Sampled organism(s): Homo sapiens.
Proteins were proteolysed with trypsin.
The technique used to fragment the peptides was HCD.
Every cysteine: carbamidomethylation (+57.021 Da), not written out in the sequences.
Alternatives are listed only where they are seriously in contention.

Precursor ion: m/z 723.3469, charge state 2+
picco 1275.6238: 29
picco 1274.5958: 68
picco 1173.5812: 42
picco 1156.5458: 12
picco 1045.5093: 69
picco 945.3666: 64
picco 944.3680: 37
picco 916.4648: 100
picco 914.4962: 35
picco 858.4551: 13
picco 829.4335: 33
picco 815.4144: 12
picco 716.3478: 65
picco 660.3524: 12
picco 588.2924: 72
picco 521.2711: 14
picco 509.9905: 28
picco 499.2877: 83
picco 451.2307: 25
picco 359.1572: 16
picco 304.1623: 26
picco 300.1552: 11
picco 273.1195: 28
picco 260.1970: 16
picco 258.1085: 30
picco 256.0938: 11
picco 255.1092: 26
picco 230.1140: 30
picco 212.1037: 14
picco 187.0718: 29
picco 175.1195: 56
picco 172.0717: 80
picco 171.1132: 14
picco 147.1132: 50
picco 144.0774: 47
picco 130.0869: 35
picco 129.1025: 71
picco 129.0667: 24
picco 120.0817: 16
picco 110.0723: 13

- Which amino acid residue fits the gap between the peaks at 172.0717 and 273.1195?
  Observed difference: 101.0478. Matching residue: threonine (T). Residue mass: 101.0477.

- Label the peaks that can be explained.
  175.1195 -> y1 +R | 304.1623 -> y2 +E | 451.2307 -> y3 +F | 588.2924 -> y4 +H | 716.3478 -> y5 +Q | 829.4335 -> y6 +I | 916.4648 -> y7 +S | 1045.5093 -> y8 +E | 172.0717 -> b1 +[+43.0058]-Q | 273.1195 -> b2 +T | 1156.5458 -> y9-NH3 | 255.1092 -> b2-H2O | 256.0938 -> b2-NH3 | 144.0774 -> a1 | 212.1037 -> internal TQ-H2O | 230.1140 -> internal TQ | 258.1085 -> internal QE | 359.1572 -> internal TQE | 110.0723 -> imm(H) | 120.0817 -> imm(F)

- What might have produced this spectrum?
  [+43.0058]-QTQESIQHFER 99%

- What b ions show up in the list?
  b1 and b2.

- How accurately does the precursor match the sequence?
  The calculated m/z equals 723.3420; accordingly, the error equals +6.7 ppm.

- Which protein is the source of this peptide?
  Putative monooxygenase p33MONOX (KIAA1191, Q96A73), residues 113 to 123.